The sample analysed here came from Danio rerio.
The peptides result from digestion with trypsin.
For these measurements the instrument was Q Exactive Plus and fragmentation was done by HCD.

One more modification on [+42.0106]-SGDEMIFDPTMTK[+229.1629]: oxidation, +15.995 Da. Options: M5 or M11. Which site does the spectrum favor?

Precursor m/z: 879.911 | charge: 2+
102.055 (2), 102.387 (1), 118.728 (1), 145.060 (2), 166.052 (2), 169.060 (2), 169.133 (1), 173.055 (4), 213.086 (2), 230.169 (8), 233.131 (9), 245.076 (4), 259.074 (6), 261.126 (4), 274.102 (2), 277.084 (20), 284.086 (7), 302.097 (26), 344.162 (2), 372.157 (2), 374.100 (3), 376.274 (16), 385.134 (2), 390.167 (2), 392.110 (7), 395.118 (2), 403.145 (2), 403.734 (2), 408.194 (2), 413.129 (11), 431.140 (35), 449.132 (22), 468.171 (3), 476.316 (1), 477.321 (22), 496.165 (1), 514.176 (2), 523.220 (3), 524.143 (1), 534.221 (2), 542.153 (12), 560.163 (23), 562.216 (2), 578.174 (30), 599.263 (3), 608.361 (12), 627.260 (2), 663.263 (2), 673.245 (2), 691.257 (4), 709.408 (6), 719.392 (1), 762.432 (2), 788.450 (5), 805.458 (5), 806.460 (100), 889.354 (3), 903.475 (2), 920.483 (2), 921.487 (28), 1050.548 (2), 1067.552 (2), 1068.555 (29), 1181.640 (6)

Localization to M5 is in line with b5 at 578.174, y5 at 806.460 and y7 at 1068.555; localization to M11 is not. Position of the modification: M5. Written out: [+42.0106]-SGDEM[+15.9949]IFDPTMTK[+229.1629].

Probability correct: 0.99
Assignments:
376.27 y1
477.32 y2
608.36 y3
709.41 y4
806.46 y5
921.49 y6
1068.56 y7
1181.64 y8
302.10 b3
431.14 b4
578.17 b5
691.26 b6
788.45 y5-18
903.48 y6-18
1050.55 y7-18
169.06 b2-18
284.09 b3-18
413.13 b4-18
514.18 b5-64
560.16 b5-18
627.26 b6-64
673.25 b6-18
889.35 b8-64
102.06 a1
274.10 a3
403.15 a4
663.26 a6
145.06 GD-28 internal
173.06 GD internal
213.09 DP internal
233.13 M[+15.9949]I-28 internal
245.08 DE internal
259.07 EM[+15.9949]-18 internal
261.13 M[+15.9949]I internal
277.08 EM[+15.9949] internal
372.16 EM[+15.9949]I-18 internal
374.10 DEM[+15.9949]-18 internal
390.17 EM[+15.9949]I internal
392.11 DEM[+15.9949] internal
408.19 M[+15.9949]IF internal
449.13 GDEM[+15.9949] internal
523.22 M[+15.9949]IFD internal
230.17 intact tag